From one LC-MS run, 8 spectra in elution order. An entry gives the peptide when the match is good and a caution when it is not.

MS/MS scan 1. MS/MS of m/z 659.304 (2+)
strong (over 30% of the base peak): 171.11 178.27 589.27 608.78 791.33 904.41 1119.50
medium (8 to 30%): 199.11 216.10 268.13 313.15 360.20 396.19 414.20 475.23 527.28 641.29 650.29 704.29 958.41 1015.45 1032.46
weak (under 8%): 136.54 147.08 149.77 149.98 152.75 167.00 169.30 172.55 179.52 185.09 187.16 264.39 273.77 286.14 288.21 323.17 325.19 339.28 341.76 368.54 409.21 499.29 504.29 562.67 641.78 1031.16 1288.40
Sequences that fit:
  TPSQLSDNN[Deamidated]GRQ 99%
Ion assignments:
147.08	y1
360.20	y3
475.23	y4
589.27	y5
704.29	y6
791.33	y7
904.41	y8
1032.46	y9
1119.50	y10
608.78	y11^2
199.11	b2
286.14	b3
414.20	b4
527.28	b5
958.41	b9
268.13	b3-18
396.19	b4-18
171.11	a2
499.29	a5
650.29	parent-18^2
185.09	int. PS
216.10	int. SQ
313.15	int. PSQ

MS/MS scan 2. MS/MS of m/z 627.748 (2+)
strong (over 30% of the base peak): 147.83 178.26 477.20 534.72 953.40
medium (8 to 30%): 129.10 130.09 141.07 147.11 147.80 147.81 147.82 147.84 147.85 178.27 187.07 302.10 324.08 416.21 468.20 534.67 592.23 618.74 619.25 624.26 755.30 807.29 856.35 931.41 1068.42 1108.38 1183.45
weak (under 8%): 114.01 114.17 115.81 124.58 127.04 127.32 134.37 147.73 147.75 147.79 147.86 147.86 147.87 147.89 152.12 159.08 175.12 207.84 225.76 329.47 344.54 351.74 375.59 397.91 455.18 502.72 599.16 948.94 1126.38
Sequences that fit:
  ADDPTMGEGPDK + a sodium ion in place of a proton (+21.982 Da) (site open) 90%
Ion assignments:
147.11	y1
416.21	y4
624.26	y6
755.30	y7
856.35	y8
953.40	y9
477.20	y9^2
1068.42	y10
534.72	y10^2
1183.45	y11
592.23	y11^2
187.07	b2
302.10	b3
1108.38	b11
129.10	y1-18
130.09	y1-17
468.20	y9-18^2
159.08	a2
618.74	parent-18^2

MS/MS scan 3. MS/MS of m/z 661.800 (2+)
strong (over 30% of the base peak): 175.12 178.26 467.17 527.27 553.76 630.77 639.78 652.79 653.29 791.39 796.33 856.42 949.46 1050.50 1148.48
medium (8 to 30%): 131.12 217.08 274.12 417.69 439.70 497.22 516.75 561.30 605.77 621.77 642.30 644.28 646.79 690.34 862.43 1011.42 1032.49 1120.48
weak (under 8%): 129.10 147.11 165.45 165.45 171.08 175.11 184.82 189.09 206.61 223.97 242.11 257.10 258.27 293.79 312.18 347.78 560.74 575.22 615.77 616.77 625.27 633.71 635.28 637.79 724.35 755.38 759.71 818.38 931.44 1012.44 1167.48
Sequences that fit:
  SELDTIDSQHR plus a sodium ion in place of a proton (+21.982 Da), site not determined 90%
Ion assignments:
175.12	y1
312.18	y2
527.27	y4
642.30	y5
755.38	y6
856.42	y7
497.22	y8^2
553.76	y9^2
217.08	b2
467.17	b4
796.33	b7
1011.42	b9
1148.48	b10
625.27	y5-17
189.09	a2
1120.48	a10
652.79	parent-18^2
653.29	parent-17^2

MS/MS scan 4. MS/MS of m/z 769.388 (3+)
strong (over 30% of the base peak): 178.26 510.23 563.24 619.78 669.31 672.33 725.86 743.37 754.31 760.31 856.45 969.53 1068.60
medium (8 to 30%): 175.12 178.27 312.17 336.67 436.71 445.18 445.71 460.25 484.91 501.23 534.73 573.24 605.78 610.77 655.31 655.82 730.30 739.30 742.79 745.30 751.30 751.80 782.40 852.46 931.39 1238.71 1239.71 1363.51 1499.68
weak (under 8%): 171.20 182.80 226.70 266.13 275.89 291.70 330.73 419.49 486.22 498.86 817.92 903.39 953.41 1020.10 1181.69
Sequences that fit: none found

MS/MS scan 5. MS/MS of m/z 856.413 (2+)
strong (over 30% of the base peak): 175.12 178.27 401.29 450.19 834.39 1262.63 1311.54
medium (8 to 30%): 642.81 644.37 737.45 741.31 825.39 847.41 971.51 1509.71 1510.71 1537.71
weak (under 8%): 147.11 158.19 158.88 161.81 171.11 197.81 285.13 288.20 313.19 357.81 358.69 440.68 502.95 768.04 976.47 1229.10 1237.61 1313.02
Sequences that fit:
  IGAADYQPTEQDILR with a sodium ion in place of a proton (+21.982 Da); the site is not settled 90%
Ion assignments:
175.12	y1
288.20	y2
401.29	y3
644.37	y5
971.51	y8
1262.63	y10
171.11	b2
313.19	b4
450.19	b5
741.31	b7
1311.54	b12
1537.71	b14
1509.71	a14
847.41	parent-18^2
1510.71	a14 isotope

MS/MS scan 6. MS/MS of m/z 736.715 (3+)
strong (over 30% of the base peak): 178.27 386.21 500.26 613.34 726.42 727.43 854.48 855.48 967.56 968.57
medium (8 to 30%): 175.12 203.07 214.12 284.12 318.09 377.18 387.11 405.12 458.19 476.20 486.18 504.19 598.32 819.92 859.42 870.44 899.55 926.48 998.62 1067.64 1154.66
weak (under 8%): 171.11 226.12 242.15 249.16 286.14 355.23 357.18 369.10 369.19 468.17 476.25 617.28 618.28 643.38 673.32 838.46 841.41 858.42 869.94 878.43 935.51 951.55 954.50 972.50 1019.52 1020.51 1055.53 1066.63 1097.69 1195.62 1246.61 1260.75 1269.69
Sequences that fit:
  VADALTLAVGH[Carbamidomethyl]VDDMPQALSK 20%
  VADALTLAVGHVDDM[Carbamidomethyl]PQALSK 5%
The fragments leave the site open.
Ion assignments (best match):
643.38	y6
869.94	y16^2
926.48	y17^2
1019.52	y19^2
171.11	b2
286.14	b3
357.18	b4
870.44	y16^2 isotope

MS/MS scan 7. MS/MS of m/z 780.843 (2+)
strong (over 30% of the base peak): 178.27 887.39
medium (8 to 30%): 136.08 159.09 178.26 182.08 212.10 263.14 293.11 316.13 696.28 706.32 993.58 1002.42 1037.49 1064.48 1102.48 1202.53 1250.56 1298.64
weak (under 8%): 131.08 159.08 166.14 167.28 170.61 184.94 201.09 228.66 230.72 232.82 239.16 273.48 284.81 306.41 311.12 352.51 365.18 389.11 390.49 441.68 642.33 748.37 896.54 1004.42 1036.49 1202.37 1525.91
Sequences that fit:
  ASAETVDPASLWEY with a sodium ion in place of a proton (+21.982 Da) (unlocalised) 90%
Ion assignments:
182.08	y1
311.12	y2
1002.42	y8
1202.53	y10
159.08	b2
696.28	b7
1064.48	b11
1250.56	b12
293.11	y2-18
212.10	b3-18
131.08	a2
1036.49	a11
136.08	immonium Y
159.09	immonium W

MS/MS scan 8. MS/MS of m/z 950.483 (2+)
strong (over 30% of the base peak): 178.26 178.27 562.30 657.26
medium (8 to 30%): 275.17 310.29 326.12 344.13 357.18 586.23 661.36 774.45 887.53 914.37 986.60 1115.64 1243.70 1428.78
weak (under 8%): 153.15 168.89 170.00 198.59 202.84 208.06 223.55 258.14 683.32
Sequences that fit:
  C[Pyro-carbamidomethyl]SLQNAQEVLIVTWQK 70%
Ion assignments:
275.17	y2
562.30	y4
661.36	y5
774.45	y6
887.53	y7
986.60	y8
1115.64	y9
1243.70	y10
1428.78	y12
344.13	b3
586.23	b5
657.26	b6
914.37	b8
258.14	y2-17
326.12	b3-18
357.18	int. QEV

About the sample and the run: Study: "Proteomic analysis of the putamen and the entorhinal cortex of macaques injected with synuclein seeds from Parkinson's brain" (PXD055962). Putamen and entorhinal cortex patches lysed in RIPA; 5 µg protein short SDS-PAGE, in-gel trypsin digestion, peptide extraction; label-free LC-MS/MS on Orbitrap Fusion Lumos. Conditions of this sample: organism: Papio (baboon). The proteins underwent trypsin digestion. Fragmentation by HCD; spectra measured on Orbitrap Fusion Lumos.